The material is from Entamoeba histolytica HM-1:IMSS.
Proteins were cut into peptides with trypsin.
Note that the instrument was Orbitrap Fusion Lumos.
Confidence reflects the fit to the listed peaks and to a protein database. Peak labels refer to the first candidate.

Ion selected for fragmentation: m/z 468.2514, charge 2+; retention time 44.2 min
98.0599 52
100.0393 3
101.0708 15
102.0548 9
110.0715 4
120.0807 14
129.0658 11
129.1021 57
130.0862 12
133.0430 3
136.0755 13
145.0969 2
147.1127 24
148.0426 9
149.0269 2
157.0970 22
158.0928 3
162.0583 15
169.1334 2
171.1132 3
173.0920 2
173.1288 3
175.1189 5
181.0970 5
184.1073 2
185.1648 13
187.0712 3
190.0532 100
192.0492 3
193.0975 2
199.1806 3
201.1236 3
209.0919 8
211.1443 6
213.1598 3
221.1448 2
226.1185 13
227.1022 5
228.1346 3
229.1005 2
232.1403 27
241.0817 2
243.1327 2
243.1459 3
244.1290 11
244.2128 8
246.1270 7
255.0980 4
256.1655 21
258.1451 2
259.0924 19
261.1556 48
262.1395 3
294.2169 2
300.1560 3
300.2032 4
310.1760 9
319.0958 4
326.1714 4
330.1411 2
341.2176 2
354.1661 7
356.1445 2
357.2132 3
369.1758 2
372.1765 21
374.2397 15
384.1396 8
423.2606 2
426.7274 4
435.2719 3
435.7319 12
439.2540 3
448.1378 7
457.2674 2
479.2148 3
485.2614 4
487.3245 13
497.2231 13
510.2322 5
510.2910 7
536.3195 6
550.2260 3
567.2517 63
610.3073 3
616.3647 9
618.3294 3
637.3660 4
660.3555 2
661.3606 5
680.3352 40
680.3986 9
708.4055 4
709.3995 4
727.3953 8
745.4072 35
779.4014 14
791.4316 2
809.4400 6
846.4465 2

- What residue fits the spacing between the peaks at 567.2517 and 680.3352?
  Gap: 113.0835 | Match: leucine or isoleucine (L/I) | Residue mass: 113.0841

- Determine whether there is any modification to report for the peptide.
  Nope.

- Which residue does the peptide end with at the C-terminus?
  Arginine [R].

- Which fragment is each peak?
  175.1189	y1
232.1403	y2
510.2322	y4
567.2517	y5
680.3352	y6
779.4014	y7
157.0970	b2
256.1655	b3
158.0928	y1-NH3
330.1411	y3-NH3
550.2260	y5-NH3
129.1021	a2
136.0755	imm Y

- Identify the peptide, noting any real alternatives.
  GVVIGYDGR (very strong)

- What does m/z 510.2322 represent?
  mz=510.2322; ion=y4; description=the last 4 residues (YDGR), charge 1+